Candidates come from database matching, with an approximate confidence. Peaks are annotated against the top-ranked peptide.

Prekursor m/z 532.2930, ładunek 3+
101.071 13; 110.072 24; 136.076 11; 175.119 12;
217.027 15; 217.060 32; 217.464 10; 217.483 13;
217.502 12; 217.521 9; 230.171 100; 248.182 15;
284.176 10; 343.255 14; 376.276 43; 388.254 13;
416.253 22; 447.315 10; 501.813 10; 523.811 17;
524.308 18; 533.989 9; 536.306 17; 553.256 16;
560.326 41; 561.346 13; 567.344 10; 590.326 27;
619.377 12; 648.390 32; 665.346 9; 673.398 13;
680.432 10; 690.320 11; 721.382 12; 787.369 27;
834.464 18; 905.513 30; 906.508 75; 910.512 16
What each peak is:
230.171 → intact tag
787.369 → y6
110.072 → Imm-H
553.256 → y4
343.255 → b1
101.071 → Imm-Q
175.119 → y1
690.320 → y5
284.176 → b3^2
680.432 → b4
567.344 → b3
Best match: (tmt)-LHSLQPHAC(cam)FR [0.90]
Chemical formula: C68[13C]4H112N21[15N]O17S
Species: Rattus norvegicus

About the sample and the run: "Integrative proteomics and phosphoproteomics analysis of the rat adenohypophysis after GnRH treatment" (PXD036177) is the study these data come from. The analysed material came from Rattus norvegicus. Conditions of this sample: material: adenohypophysis; multiplexed conditions: negative control and GnRH (gonadorelin) treated. Proteins were proteolysed with trypsin. Instrument: Q Exactive HF, HCD.